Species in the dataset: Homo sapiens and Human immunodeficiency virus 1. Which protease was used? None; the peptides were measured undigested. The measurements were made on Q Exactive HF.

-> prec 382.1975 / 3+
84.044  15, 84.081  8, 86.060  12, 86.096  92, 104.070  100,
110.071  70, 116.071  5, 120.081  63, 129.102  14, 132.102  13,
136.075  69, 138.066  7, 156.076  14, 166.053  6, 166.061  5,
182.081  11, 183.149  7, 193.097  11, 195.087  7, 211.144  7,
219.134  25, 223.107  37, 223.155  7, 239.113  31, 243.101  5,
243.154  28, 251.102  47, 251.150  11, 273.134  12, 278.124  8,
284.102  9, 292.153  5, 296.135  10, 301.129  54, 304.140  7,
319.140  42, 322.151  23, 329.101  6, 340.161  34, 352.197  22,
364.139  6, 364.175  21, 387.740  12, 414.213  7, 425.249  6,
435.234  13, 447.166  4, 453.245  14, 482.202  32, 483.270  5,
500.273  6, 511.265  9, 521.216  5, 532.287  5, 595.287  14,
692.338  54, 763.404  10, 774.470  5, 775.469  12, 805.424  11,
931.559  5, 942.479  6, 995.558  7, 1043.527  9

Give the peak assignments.
182.081: y(1) +Y | 319.140: y(2) +H | 482.202: y(3) +Y | 595.287: y(4) +L | 692.338: y(5) +P | 805.424: y(6) +L | 942.479: y(7) +H | 1043.527: y(8) +T | 340.161: b(3) +TTH | 453.245: b(4) +L | 301.129: y(2)-H2O | 322.151: b(3)-H2O | 435.234: b(4)-H2O | 532.287: b(5)-H2O | 425.249: a(4) | 183.149: LP-CO internal | 211.144: LP internal | 223.155: HL-CO internal | 239.113: TH internal | 251.150: HL internal | 352.197: THL internal | 414.213: LYH internal | 511.265: PLYH internal | 86.096: immonium L/I | 110.071: immonium H | 136.075: immonium Y

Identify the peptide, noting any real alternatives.
TTHLPLYHY
Posterior probability: 0.99
Other candidates: none close

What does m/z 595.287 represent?
The peak at m/z 595.287 comes from y(4), that is, the last 4 residues (LYHY), charge 1+.

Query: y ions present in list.
y1, y2, y3, y4, y5, y6, y7 and y8.